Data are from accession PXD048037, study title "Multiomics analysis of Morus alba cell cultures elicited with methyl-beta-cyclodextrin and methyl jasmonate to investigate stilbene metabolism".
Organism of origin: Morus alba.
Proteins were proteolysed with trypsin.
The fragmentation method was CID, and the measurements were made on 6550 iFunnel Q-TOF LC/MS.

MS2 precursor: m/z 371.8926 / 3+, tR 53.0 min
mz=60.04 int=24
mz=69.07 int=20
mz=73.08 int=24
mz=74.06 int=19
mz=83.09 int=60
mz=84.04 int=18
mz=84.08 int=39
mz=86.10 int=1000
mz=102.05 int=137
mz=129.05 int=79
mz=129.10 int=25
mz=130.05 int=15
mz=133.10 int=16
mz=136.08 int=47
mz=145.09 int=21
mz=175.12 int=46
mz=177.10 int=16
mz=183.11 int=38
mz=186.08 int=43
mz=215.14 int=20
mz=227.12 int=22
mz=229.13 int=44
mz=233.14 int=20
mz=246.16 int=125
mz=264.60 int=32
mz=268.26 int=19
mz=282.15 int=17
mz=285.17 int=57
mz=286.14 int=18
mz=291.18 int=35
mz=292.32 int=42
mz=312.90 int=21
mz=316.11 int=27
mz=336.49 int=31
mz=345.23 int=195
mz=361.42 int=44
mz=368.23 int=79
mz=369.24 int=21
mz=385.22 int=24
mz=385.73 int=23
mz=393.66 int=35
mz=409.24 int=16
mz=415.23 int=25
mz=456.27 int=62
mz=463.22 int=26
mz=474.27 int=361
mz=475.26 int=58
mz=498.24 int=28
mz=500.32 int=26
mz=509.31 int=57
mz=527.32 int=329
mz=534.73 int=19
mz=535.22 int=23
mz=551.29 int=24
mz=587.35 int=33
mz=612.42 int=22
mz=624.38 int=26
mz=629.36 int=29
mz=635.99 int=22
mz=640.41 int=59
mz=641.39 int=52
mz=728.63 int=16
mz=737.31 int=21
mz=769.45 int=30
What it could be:
#1 KLGDLLEVAR - 99%
Theoretical neutral mass: 1112.6554 Da; Precursor error: +0.5 ppm; Backbone bonds with an ion: 5 of 9; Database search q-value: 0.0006; Protein match: Aldo-keto reductase family 4 member C10 (L484_016980, W9QG57); Location: 163-172; Precursor neutral mass: 1112.656 Da
Explained peaks:
- y1 +R, 175.12
- y2 +A, 246.16
- y3 +V, 345.23
- y4 +E, 474.27
- y5 +L, 587.35
- b5, 527.32
- b6 +L, 640.41
- b7 +E, 769.45
- b7++, 385.22
- y5-H2O++, 285.17
- b5-H2O, 509.31
- int(LGD), 286.14
- imm(L/I), 86.10
- imm(E), 102.05